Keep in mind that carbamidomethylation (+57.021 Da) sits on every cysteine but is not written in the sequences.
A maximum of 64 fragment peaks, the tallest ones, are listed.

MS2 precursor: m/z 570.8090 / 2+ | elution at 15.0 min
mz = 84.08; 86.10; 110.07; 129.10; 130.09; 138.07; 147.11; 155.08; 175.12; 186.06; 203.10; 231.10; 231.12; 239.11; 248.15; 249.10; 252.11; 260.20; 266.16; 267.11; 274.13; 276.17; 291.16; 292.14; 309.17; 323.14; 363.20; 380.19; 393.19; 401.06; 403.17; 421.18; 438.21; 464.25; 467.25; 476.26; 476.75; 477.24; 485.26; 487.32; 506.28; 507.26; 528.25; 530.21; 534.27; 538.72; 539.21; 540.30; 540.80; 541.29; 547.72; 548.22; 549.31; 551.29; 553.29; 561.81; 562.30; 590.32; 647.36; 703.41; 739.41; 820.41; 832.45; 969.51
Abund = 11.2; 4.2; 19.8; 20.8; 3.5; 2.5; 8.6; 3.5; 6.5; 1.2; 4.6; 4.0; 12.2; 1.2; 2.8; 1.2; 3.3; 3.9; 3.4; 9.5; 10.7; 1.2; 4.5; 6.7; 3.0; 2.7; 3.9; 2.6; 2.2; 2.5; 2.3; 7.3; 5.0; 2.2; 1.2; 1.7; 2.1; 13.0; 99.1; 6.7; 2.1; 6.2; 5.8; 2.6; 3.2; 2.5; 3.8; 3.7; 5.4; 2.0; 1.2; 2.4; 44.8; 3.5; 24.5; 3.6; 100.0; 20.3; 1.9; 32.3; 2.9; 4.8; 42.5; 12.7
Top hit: (carb)-KHELLNSTR
Assignment confidence: very strong, 99%
PTMs: carbamylation on the N-terminus; Calculated mass: 1139.6047 Da; Protein match: General transcription factor II-I (GTF2I, P78347); Taxon: Homo sapiens; Residues the ladder does not order: none
Peak assignments:
| m/z | ion |
|---|---|
| 84.08 | K-NH3 immonium |
| 86.10 | L/I immonium |
| 110.07 | H immonium |
| 175.12 | y1+ |
| 239.11 | int(HE-CO) |
| 249.10 | int(HE-H2O) |
| 267.11 | int(HE) |
| 276.17 | y2+ |
| 291.16 | b2-H2O+ |
| 292.14 | b2-NH3+ |
| 309.17 | b2+ |
| 363.20 | y3+ |
| 380.19 | int(HEL) |
| 421.18 | b3-NH3+ |
| 438.21 | b3+ |
| 476.26 | y8-H2O++ |
| 476.75 | y8-NH3++ |
| 477.24 | y4+ |
| 485.26 | y8++ |
| 534.27 | b4-NH3+ |
| 551.29 | b4+ |
| 561.81 | parent-H2O++ |
| 562.30 | parent-NH3++ |
| 590.32 | y5+ |
| 647.36 | b5-NH3+ |
| 703.41 | y6+ |
| 832.45 | y7+ |
| 969.51 | y8+ |

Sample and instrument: The sample is from Homo sapiens. The sample: strain: U2OS; treatment: untreated; time: 0 h; extract: His10-SUMO-2 conjugate purification (denaturing). Protease for the digest: trypsin. Fragmentation: HCD.